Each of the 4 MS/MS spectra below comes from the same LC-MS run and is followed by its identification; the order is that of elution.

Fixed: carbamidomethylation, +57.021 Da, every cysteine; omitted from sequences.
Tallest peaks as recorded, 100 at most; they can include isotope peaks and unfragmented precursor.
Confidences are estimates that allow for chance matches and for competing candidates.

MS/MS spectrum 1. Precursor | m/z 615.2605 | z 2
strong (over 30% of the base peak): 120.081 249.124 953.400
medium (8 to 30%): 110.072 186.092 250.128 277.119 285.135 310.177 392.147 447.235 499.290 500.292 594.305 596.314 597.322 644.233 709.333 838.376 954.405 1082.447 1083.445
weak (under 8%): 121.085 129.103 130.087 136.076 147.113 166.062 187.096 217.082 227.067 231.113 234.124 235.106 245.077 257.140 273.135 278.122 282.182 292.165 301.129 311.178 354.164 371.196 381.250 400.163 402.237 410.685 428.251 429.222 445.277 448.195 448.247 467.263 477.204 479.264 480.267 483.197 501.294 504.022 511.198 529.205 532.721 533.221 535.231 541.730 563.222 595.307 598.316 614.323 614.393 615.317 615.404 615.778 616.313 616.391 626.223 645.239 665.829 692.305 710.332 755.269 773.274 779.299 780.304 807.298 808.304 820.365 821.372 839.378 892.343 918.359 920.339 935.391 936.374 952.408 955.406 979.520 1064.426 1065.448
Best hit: FEDEN[+0.9840]FHYK
Match confidence: 99%
Other candidates: -
Mods: deamidation on N5; Molecular formula: C57H72N12O19; Backbone bonds with an ion: 8 of 8; Protein: Peptidyl-prolyl cis-trans isomerase D (PPID, Q08752); Precursor neutral mass: 1228.506 Da; Residues the ladder does not order: none
Interpreted peaks:
y1	147.113
y2	310.177
y3	447.235
y4	594.305
y5	709.333
y6	838.376
y7	953.400
y7++	477.204
y8	1082.447
y8++	541.730
b2	277.119
b3	392.147
b7	920.339
y1-H2O	129.103
y1-NH3	130.087
y2-H2O	292.165
y5-NH3	692.305
y6-H2O	820.365
y6-H2O++	410.685
y7-H2O	935.391
y7-NH3	936.374
y8-H2O	1064.426
y8-H2O++	532.721
a2	249.124
a7	892.343
internal-ED-CO	217.082
internal-ED-H2O	227.067
internal-ED	245.077
internal-FH-CO	257.140
internal-HY-CO	273.135
internal-FH	285.135
internal-HY	301.129
internal-N[+0.9840]FH	400.163
internal-EN[+0.9840]FH	529.205
internal-N[+0.9840]FHY	563.222
immonium H	110.072
immonium F	120.081
immonium Y	136.076
immonium F M+1	121.085
a2 M+1	250.128
b2 M+1	278.122
y2 M+1	311.178
y8-H2O++ M+1	533.221
y4 M+1	595.307
y5 M+1	710.332
y6-H2O M+1	821.372
y6 M+1	839.378
y7 M+1	954.405
y7 M+2	955.406
y8 M+1	1083.445

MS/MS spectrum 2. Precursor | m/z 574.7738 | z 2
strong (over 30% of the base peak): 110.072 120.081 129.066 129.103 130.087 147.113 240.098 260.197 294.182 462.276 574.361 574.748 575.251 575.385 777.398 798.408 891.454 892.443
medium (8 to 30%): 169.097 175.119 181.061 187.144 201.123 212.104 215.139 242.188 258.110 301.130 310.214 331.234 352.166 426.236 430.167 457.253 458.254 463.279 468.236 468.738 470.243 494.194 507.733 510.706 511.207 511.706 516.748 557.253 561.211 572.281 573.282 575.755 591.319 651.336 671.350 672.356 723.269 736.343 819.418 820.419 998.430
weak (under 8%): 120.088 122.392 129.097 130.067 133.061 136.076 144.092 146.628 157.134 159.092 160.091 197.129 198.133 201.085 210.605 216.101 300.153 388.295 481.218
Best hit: [+42.0106]-SQNWEMAIK
Match confidence: 99%
Other candidates: -
Mods: acetylation on the N-terminus; Molecular formula: C50H77N13O16S; Backbone bonds with an ion: 7 of 8; Protein: Peptidyl-prolyl cis-trans isomerase D (PPID, Q08752); Precursor neutral mass: 1147.533 Da; Residues the ladder does not order: S1-Q2
Interpreted peaks:
y1	147.113
y2	260.197
y3	331.234
y4	462.276
y5	591.319
y6	777.398
b2	258.110
y1-H2O	129.103
y1-NH3	130.087
y2-H2O	242.188
b2-H2O	240.098
internal-NWEM	561.211
immonium W	159.092
y4 M+1	463.279

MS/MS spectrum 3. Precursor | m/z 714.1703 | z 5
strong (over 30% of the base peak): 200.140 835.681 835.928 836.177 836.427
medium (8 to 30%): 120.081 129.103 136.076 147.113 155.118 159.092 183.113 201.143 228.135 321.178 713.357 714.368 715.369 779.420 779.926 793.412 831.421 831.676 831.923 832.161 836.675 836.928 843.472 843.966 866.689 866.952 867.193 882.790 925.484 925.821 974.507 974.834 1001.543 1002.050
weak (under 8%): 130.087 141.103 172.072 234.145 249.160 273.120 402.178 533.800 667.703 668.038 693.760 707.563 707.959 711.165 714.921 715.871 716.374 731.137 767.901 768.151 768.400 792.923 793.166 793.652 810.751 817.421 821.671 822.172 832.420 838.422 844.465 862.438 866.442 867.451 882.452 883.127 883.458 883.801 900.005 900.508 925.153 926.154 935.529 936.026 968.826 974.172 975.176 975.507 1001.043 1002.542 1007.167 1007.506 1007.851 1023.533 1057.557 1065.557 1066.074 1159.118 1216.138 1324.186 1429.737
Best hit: NIGNTFFKSQNWEMAIKKYAEVLRYVDSSK
Match confidence: 99%
Other candidates: -
Mods: none; Molecular formula: C162H248N42O47S; Backbone bonds with an ion: 16 of 29; Protein: Peptidyl-prolyl cis-trans isomerase D (PPID, Q08752); Precursor neutral mass: 3565.815 Da; Residues the ladder does not order: N1-I2, G3-F6, S9-Q10, N11-W12, Y19-E21, V22-D27
Interpreted peaks:
y1	147.113
y2	234.145
y3	321.178
y9++	533.800
y12	1429.737
y13++	779.420
y14++	843.472
y15++	900.005
y16++	935.529
y17++	1001.043
y17+++	667.703
y18++	1065.557
y20+++	810.751
y22+++	882.452
y23+++	925.153
y24+++	974.172
b2	228.135
y1-H2O	129.103
y1-NH3	130.087
a2	200.140
internal-GNT	273.120
immonium F	120.081
immonium Y	136.076
immonium W	159.092
a2 M+1	201.143
y17+++ M+1	668.038
y13++ M+1	779.926
y14++ M+1	843.966
y14++ M+2	844.465
y22+++ M+1	882.790
y22+++ M+2	883.127
y22+++ M+3	883.458
y15++ M+1	900.508
y23+++ M+1	925.484
y23+++ M+2	925.821
y23+++ M+3	926.154
y16++ M+1	936.026
y24+++ M+1	974.507
y24+++ M+2	974.834
y24+++ M+3	975.176
y17++ M+1	1001.543
y17++ M+2	1002.050

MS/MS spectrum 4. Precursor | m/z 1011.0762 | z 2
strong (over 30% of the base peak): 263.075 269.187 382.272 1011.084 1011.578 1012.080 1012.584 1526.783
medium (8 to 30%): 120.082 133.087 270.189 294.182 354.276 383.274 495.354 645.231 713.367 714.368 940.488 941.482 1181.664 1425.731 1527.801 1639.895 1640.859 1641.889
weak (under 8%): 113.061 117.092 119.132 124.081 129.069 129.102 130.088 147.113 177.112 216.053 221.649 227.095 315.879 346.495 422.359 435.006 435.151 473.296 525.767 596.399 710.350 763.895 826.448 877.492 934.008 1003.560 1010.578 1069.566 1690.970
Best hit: [+42.0106]-ILLITEDLKNIGNTFFK
Match confidence: 99%
Other candidates: -
Mods: acetylation on the N-terminus; Molecular formula: C95H153N21O27; Backbone bonds with an ion: 10 of 16; Protein: Peptidyl-prolyl cis-trans isomerase D (PPID, Q08752); Precursor neutral mass: 2020.138 Da; Residues the ladder does not order: I1-L2, E6-D7, L8-K9, G12-F15
Interpreted peaks:
y1	147.113
y2	294.182
y6	713.367
y7	826.448
y8	940.488
y10	1181.664
y12	1425.731
y13	1526.783
y13++	763.895
y14	1639.895
b2	269.187
b3	382.272
b4	495.354
b5	596.399
y1-H2O	129.102
y1-NH3	130.088
a3	354.276
immonium F	120.082
b2 M+1	270.189
b3 M+1	383.274
y6 M+1	714.368

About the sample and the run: Sample species: Homo sapiens. Protease: trypsin. Peptides were fragmented with HCD.